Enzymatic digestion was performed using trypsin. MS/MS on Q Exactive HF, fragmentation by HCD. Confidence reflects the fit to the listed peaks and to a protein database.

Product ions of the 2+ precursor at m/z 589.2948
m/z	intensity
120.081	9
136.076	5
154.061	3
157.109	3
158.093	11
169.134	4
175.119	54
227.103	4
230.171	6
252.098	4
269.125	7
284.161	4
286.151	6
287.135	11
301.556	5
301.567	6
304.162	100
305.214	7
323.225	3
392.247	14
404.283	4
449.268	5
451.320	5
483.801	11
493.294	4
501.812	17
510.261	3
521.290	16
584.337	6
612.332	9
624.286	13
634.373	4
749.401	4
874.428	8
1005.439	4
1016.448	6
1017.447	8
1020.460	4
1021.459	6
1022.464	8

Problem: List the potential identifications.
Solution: (tmtpro)-SGYFDER
Match confidence: firm

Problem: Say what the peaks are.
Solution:
mz,ion
120.081,immonium F
136.076,immonium Y
157.109,y1-H2O
158.093,y1-NH3
175.119,y1
286.151,y2-H2O
287.135,y2-NH3
304.162,y2
305.214,cleaved tag
392.247,b1
449.268,b2
584.337,a3
612.332,b3
874.428,b5

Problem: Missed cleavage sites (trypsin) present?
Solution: There are none.

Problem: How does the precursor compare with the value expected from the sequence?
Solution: theoretical_mz=589.2941; error=+1.2 ppm.